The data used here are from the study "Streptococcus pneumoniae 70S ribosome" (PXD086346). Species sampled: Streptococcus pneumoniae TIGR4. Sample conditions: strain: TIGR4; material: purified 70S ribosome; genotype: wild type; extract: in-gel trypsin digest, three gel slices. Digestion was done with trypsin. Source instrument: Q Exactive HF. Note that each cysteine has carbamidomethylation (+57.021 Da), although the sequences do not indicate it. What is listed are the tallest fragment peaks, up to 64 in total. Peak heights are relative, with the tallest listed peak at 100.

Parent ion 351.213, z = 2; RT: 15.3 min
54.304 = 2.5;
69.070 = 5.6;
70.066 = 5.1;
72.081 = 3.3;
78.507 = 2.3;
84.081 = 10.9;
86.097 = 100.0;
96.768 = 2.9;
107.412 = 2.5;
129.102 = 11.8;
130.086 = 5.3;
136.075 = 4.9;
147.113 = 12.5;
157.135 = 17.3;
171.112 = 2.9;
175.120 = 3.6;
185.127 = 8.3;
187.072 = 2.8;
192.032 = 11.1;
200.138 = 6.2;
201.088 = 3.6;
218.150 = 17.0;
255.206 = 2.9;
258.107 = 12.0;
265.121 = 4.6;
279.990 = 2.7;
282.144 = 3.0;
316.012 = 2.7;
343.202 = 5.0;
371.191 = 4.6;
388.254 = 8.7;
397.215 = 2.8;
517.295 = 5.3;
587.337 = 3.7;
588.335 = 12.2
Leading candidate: IAEGLAK [99%]
Mods: none; Chemical formula: C31H56N8O10; Monoisotopic mass: 700.4119 Da; Share of listed intensity explained: 77%; Protein's organism: Streptococcus pneumoniae; Order not shown by the fragments: none
Peak labels:
84.081,Imm-K-NH3
86.097,Imm-L/I
129.102,y1-H2O
130.086,y1-NH3
147.113,y1
157.135,a2
171.112,internal GL
185.127,b2
187.072,internal EG
200.138,y2-H2O
201.088,internal AE
218.150,y2
258.107,internal AEG
371.191,b4
388.254,y4
517.295,y5
588.335,y6